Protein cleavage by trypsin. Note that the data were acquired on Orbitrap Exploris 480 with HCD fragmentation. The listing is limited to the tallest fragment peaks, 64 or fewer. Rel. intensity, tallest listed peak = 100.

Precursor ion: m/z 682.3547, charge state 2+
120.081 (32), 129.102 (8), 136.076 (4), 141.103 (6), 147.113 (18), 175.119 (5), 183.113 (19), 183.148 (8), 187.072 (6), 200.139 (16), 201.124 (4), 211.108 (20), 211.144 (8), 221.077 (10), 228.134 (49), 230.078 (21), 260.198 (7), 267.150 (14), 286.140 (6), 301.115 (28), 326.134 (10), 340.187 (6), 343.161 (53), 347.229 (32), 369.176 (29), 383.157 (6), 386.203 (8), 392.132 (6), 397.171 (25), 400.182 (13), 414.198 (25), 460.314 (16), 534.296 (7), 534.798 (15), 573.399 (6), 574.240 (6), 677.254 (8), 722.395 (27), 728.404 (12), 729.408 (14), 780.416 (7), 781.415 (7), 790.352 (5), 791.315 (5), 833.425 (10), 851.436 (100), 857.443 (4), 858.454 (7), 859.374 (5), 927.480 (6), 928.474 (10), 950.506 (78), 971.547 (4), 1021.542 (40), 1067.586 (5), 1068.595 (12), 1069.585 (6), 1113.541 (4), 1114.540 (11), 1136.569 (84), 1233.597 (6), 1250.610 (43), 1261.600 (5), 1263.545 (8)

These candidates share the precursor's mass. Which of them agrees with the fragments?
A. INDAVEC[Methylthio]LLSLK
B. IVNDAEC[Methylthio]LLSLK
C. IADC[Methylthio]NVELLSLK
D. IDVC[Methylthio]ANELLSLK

INDAVEC[Methylthio]LLSLK, option A.

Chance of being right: 0.99
Labelled peaks: 147.113 = y1 +K | 260.198 = y2 +L | 347.229 = y3 +S | 460.314 = y4 +L | 573.399 = y5 +L | 722.395 = y6 +C[Methylthio] | 851.436 = y7 +E | 950.506 = y8 +V | 1021.542 = y9 +A | 1136.569 = y10 +D | 1250.610 = y11 +N | 228.134 = b2 +IN | 343.161 = b3 +D | 414.198 = b4 +A | 129.102 = y1-H2O | 833.425 = y7-H2O | 1233.597 = y11-NH3 | 211.108 = b2-NH3 | 326.134 = b3-NH3 | 397.171 = b4-NH3 | 200.139 = a2 | 386.203 = a4 | 183.113 = internal LS-H2O | 187.072 = internal DA | 201.124 = internal LS | 230.078 = internal ND | 286.140 = internal DAV | 301.115 = internal NDA | 392.132 = internal EC[Methylthio]L | 400.182 = internal NDAV